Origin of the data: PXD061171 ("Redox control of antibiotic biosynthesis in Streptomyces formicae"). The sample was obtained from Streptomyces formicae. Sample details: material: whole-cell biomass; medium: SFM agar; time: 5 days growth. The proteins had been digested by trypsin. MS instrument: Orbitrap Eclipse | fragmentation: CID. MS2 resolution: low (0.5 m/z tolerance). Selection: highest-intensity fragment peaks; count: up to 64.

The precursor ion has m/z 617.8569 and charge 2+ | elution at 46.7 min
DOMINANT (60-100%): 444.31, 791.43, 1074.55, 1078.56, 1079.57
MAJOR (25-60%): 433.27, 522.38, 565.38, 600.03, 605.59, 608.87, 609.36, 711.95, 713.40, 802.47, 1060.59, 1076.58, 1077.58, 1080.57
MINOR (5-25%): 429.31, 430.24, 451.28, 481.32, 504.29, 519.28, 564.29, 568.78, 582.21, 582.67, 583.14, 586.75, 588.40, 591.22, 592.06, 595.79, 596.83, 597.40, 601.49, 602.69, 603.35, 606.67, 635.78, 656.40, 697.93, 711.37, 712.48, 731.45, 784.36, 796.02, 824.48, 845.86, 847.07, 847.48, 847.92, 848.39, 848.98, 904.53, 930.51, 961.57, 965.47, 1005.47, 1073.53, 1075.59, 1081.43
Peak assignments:
444.31: y4+
731.45: y7+
802.47: y8+
433.27: b1+
504.29: b2+
791.43: b5+
904.53: b6+
961.57: b7+
1060.59: b8+
713.40: y7-H2O+
588.40: b3-NH3+
608.87: parent-H2O++
Rank 1: [TMTpro]-QATGELGVR - very high, 99%
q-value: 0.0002
Protein match: Transcriptional regulator, IclR family (KY5_0747, A0A291Q2Q5)
Residues: 71-79
Observed mass: 1233.699 Da